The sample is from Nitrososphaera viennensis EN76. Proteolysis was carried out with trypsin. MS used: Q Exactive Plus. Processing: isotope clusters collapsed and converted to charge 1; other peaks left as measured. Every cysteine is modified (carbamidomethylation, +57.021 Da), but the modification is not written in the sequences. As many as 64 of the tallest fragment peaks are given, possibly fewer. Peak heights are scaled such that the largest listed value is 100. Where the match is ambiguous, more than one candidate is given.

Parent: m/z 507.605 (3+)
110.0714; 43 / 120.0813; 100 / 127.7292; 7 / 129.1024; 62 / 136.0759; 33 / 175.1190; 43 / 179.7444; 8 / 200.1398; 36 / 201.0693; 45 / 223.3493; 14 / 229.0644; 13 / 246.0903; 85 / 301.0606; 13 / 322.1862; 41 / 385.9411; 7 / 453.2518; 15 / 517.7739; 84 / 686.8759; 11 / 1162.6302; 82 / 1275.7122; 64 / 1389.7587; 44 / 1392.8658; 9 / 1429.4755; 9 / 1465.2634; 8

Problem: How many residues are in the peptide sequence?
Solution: It has 12 residues.

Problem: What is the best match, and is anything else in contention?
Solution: MNLKEANELFRR (prob. 0.99)

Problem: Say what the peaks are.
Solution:
120.08 → Imm-F
175.12 → y1
229.06 → b2-NH3
246.09 → b2
453.25 → y7(2+)
517.77 → y8(2+)
686.88 → y11-NH3(2+)
1162.63 → y9
1275.71 → y10
1389.76 → y11

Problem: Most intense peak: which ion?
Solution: The peak at m/z 120.0813 is assigned to Imm-F, which represents the immonium ion of phenylalanine.

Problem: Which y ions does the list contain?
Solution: y1, y7, y8, y9, y10 and y11.

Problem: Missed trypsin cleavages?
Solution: 2 left uncut: after K4 and R11.